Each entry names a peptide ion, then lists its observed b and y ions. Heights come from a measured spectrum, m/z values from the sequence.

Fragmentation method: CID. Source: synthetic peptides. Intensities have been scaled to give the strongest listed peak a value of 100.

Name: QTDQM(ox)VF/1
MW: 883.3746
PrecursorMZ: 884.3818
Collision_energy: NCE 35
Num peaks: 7
345.140 2 b3
412.190 7 y3
473.199 9 b4
540.249 7 y4
620.234 24 b5
655.276 22 y5
719.303 100 b6

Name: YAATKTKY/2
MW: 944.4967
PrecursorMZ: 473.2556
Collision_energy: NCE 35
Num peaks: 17
182.081 34 y1
235.108 53 b2
306.145 11 b3
310.176 7 y2
320.687 2 y5++
356.205 47 y6++
382.719 39 b7++
391.724 49 y7++
407.193 7 b4
411.224 11 y3
535.287 6 b5
539.319 12 y4
636.335 6 b6
640.366 30 y5
711.404 100 y6
764.430 35 b7
782.441 24 y7

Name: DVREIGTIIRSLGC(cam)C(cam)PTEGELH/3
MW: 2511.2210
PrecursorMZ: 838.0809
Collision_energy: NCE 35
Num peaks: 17
269.161 2 y2
455.225 4 y4
577.338 2 b10++
677.396 1 b12++
705.907 2 b13++
782.368 4 y7
785.922 4 b14++
865.937 11 b15++
942.399 1 y8
964.988 6 b17++
1006.998 1 y18++
1029.509 23 b18++
1058.020 7 b19++
1071.520 2 y19++
1122.541 100 b20++
1159.451 2 y10
1179.083 75 b21++

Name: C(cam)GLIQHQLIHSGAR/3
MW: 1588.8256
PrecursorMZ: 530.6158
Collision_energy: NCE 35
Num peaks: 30
175.119 4 y1
218.059 12 b2
264.138 18 y5++
303.178 10 y3
320.680 6 y6++
331.143 52 b3
377.222 8 y7++
390.210 32 y4
419.205 12 b7++
441.251 8 y8++
444.228 10 b4
475.747 20 b8++
509.781 32 y9++
527.268 14 y5
572.286 4 b5
573.810 28 y10++
600.819 18 b10++
630.352 100 y11++
640.353 20 y6
644.335 4 b11++
672.846 2 b12++
686.894 44 y12++
708.364 4 b13++
709.345 6 b6
715.405 18 y13++
753.437 12 y7
837.404 4 b7
881.495 4 y8
950.488 8 b8
1063.572 8 b9

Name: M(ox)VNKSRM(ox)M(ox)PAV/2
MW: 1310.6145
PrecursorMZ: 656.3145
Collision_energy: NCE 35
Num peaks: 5
286.176 33 y3
533.263 33 y9++
597.775 100 b10++
823.380 17 y7
1026.453 17 b8

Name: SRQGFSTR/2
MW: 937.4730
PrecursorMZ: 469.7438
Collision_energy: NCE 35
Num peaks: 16
175.119 22 y1
244.140 24 b2
276.167 7 y2
332.164 2 b6++
348.177 8 y6++
363.199 15 y3
372.199 20 b3
382.688 4 b7++
426.228 9 y7++
429.220 9 b4
510.267 9 y4
567.289 41 y5
576.289 24 b5
663.321 16 b6
695.347 100 y6
764.369 22 b7

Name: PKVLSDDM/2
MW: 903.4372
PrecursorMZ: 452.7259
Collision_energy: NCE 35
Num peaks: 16
150.058 20 y1
226.155 15 b2
265.085 38 y2
320.687 5 b6++
325.223 13 b3
378.200 100 b7++
380.112 6 y3
404.199 3 y7++
438.307 70 b4
467.144 24 y4
525.340 14 b5
580.228 9 y5
640.366 31 b6
679.297 16 y6
755.393 50 b7
807.392 7 y7

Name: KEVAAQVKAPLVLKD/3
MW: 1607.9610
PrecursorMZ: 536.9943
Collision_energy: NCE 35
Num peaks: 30
258.145 2 b2
262.140 12 y2
342.718 4 y6++
357.213 3 b3
375.224 8 y3
378.237 3 y7++
427.758 2 b8++
428.250 3 b4
442.284 4 y8++
463.277 9 b9++
474.292 3 y4
491.818 6 y9++
499.287 11 b5
555.848 2 y10++
568.345 5 b11++
587.376 3 y5
591.366 3 y11++
617.880 27 b12++
627.346 12 b6
674.422 61 b13++
676.419 38 y13++
684.429 18 y6
726.414 18 b7
738.469 9 b14++
740.940 100 y14++
755.466 14 y7
854.509 4 b8
883.561 5 y8
925.547 3 b9
982.630 1 y9

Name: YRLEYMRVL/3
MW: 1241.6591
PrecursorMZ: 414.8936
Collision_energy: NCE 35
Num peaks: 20
132.102 15 y1
217.132 2 b3++
231.170 6 y2
259.660 29 y4++
281.653 79 b4++
320.172 16 b2
341.191 88 y5++
363.184 57 b5++
387.271 99 y3
405.713 69 y6++
428.705 14 b6++
433.256 12 b3
462.255 5 y7++
506.755 11 b7++
518.312 100 y4
540.305 5 y8++
556.289 38 b8++
562.298 69 b4
681.375 49 y5
725.362 20 b5

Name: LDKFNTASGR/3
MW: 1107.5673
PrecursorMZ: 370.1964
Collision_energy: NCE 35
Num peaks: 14
195.608 3 y4++
229.118 14 b2
232.140 8 y2
246.132 6 y5++
319.172 100 y3
357.213 3 b3
360.190 25 b6++
390.210 31 y4
395.708 25 b7++
440.735 44 y8++
491.257 8 y5
498.249 97 y9++
618.325 3 b5
719.372 8 b6

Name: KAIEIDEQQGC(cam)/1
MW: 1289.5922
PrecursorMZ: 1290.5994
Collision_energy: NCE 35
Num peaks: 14
442.266 3 b4
492.187 3 y4
555.350 19 b5
621.230 2 y5
670.377 57 b6
736.257 4 y6
799.420 40 b7
849.341 11 y7
927.478 60 b8
978.383 8 y8
1055.537 100 b9
1091.467 9 y9
1112.558 61 b10
1162.505 7 y10

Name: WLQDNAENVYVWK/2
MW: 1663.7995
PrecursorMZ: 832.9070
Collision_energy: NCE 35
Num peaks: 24
300.171 12 b2
333.192 46 y2
428.229 11 b3
432.261 33 y3
543.256 11 b4
595.324 100 y4
657.299 9 b5
683.325 72 y11++
694.392 18 y5
728.336 12 b6
739.867 14 y12++
808.435 41 y6
857.379 5 b7
937.478 56 y7
971.422 6 b8
1008.515 37 y8
1070.490 36 b9
1122.558 39 y9
1233.553 19 b10
1237.585 63 y10
1332.622 39 b11
1365.643 56 y11
1478.727 3 y12
1518.701 10 b12

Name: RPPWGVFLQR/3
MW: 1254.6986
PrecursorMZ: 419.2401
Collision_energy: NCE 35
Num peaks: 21
175.119 8 y1
208.634 3 y3++
254.161 7 b2
269.150 2 b4++
282.169 57 y4++
297.661 2 b5++
303.178 16 y2
331.703 13 y5++
347.195 100 b6++
360.214 5 y6++
416.262 1 y3
477.271 26 b8++
501.780 15 y8++
537.293 6 b4
541.301 4 b9++
563.330 55 y4
594.315 13 b5
662.398 2 y5
693.383 23 b6
719.420 2 y6
840.452 1 b7